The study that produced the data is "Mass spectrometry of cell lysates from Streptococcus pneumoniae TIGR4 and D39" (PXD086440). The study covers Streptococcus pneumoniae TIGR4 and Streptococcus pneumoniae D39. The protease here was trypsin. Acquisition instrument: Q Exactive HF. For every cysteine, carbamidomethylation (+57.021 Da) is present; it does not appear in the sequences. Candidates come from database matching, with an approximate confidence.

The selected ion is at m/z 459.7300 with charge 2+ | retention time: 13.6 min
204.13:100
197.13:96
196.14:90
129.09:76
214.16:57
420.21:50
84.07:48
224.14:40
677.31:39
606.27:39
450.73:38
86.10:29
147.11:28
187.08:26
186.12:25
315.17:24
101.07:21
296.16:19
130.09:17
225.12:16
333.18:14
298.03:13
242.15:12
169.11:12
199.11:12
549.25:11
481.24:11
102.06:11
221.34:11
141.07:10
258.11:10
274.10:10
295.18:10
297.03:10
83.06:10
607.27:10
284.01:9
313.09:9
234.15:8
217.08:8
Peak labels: 86.10 is immonium L/I | 101.07 is a1 | 102.06 is immonium E | 130.09 is y1-NH3 | 147.11 is y1 | 186.12 is y2-H2O | 204.13 is y2 | 214.16 is a2 | 217.08 is int ES | 224.14 is b2-H2O | 225.12 is b2-NH3 | 242.15 is b2 | 258.11 is int AGE | 274.10 is int GES | 295.18 is b3-H2O | 296.16 is b3-NH3 | 315.17 is y3-H2O | 333.18 is y3 | 420.21 is y4 | 450.73 is parent-H2O++ | 481.24 is b5-H2O | 549.25 is y5 | 606.27 is y6 | 677.31 is y7
Top candidate: QLAGESEGK (99%)
PTMs: none; Molecular formula: C37H63N11O16; Theoretical neutral mass: 917.4454 Da; Error: +0.0 ppm; Intensity explained: 59%; Backbone bonds with an ion: 7 of 8; Protein match: Glucose-6-phosphate isomerase (pgi, Q04IA2); Protein positions: 287-295; Measured neutral mass: 917.445 Da